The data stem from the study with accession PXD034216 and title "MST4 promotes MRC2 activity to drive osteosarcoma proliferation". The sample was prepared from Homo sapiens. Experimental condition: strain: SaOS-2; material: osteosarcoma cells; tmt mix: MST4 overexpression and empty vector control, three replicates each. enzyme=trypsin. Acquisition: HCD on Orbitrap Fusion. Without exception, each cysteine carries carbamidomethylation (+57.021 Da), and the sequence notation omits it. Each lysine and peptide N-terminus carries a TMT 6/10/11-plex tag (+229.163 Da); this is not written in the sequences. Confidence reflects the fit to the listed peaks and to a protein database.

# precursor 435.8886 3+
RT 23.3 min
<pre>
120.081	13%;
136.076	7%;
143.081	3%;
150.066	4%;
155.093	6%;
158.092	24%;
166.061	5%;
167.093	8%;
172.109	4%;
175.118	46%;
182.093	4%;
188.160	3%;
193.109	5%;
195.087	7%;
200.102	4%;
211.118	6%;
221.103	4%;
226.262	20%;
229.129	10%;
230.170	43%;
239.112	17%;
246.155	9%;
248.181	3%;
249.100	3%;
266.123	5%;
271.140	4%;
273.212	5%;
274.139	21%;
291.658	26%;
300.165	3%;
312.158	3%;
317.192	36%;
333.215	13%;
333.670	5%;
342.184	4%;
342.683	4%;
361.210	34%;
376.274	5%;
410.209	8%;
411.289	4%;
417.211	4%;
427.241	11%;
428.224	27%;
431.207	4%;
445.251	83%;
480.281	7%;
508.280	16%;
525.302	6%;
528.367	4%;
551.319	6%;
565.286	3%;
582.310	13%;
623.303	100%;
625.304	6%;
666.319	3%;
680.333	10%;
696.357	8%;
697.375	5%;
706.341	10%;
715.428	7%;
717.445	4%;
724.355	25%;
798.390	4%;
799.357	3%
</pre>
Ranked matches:
  MFDTHQAAR 99%
Mods: only the fixed ones | Elemental formula: C53[13C]4H89N16[15N]O16S | Calculated monoisotopic mass: 1304.6498 Da | Precursor mass error: -4.5 ppm | Matched intensity: 77% | Protein: Exosome complex component 10 (EXOSC10, Q01780) | Location: 386-394 | Protein's organism: Homo sapiens | Cleavage: one end was not made by the enzyme | Residues whose order the peaks leave open: none
Annotated peaks:
<pre>
120.081	13% immonium F;
136.076	7% ?;
143.081	3% int AA;
150.066	4% ?;
155.093	6% ?;
158.092	24% y1-17;
166.061	5% ?;
167.093	8% ?;
172.109	4% int QA-28;
175.118	46% y1;
182.093	4% ?;
188.160	3% ?;
193.109	5% ?;
195.087	7% ?;
200.102	4% int QA;
211.118	6% int TH-28;
221.103	4% int TH-18;
226.262	20% ?;
229.129	10% y2-17;
230.170	43% tag ion;
239.112	17% int TH;
246.155	9% y2;
248.181	3% ?;
249.100	3% ?;
266.123	5% int HQ;
271.140	4% int QAA;
273.212	5% ?;
274.139	21% ?;
291.658	26% y5^2+;
300.165	3% y3-17;
312.158	3% ?;
317.192	36% y3;
333.215	13% a1;
333.670	5% y6-17^2+;
342.184	4% y6^2+;
342.683	4% ?;
361.210	34% b1;
376.274	5% ?;
410.209	8% ?;
411.289	4% ?;
417.211	4% ?;
427.241	11% y4-18;
428.224	27% y4-17;
431.207	4% b5^2+;
445.251	83% y4;
480.281	7% a2;
508.280	16% b2;
525.302	6% ?;
528.367	4% ?;
551.319	6% ?;
565.286	3% y5-17;
582.310	13% y5;
623.303	100% b3;
625.304	6% ?;
666.319	3% ?;
680.333	10% ?;
696.357	8% a4;
697.375	5% ?;
706.341	10% b4-18;
715.428	7% ?;
717.445	4% ?;
724.355	25% b4;
798.390	4% y7;
799.357	3% ?
</pre>